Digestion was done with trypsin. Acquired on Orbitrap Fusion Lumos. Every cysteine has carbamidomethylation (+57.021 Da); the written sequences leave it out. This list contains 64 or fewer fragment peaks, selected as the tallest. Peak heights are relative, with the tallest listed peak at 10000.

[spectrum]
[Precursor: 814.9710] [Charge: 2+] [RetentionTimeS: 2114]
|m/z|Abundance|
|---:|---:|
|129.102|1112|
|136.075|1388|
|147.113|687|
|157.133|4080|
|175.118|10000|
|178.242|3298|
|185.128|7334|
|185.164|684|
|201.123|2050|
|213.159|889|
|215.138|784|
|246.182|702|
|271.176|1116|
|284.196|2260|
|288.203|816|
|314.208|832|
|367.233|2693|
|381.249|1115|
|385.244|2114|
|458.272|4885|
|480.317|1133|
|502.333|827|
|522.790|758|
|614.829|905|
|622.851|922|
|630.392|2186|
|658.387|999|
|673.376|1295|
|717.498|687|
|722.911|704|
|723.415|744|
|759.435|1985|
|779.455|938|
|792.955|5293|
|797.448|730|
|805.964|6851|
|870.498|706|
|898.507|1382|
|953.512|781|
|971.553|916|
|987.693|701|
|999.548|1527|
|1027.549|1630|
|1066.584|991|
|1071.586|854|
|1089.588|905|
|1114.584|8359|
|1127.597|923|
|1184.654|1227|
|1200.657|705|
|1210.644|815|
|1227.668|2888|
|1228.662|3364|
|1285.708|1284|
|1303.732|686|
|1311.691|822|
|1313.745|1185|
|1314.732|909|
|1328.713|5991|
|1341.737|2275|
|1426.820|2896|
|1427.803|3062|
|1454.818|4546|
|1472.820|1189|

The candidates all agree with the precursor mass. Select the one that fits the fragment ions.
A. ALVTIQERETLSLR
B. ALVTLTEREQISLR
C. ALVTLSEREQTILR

C; ALVTLSEREQTILR.

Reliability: very high
Fragment matches: {"y1": 175.118, "y2": 288.203, "y4": 502.333, "y5": 630.392, "y6": 759.435, "y7^2+": 458.272, "y8^2+": 522.790, "y10^2+": 622.851, "y11^2+": 673.376, "y12^2+": 722.911, "y13^2+": 779.455, "b2": 185.128, "b3": 284.196, "b4": 385.244, "b8": 870.498, "b9": 999.548, "b10": 1127.597, "b11": 1228.662, "b11^2+": 614.829, "b12": 1341.737, "b13": 1454.818, "y2-17": 271.176, "y7-17": 898.507, "y8-17": 1027.549, "y9-17": 1114.584, "y10-17": 1227.668, "y11-17": 1328.713, "b4-18": 367.233, "b5-18": 480.317, "b11-18": 1210.644, "a2": 157.133, "a9": 971.553, "a11": 1200.657, "a12": 1313.745, "a13": 1426.820, "parent-18^2+": 805.964, "int LV-28": 185.164, "int VT": 201.123, "int LV": 213.159, "int TL": 215.138, "int LVT": 314.208, "y12^2+ iso1": 723.415}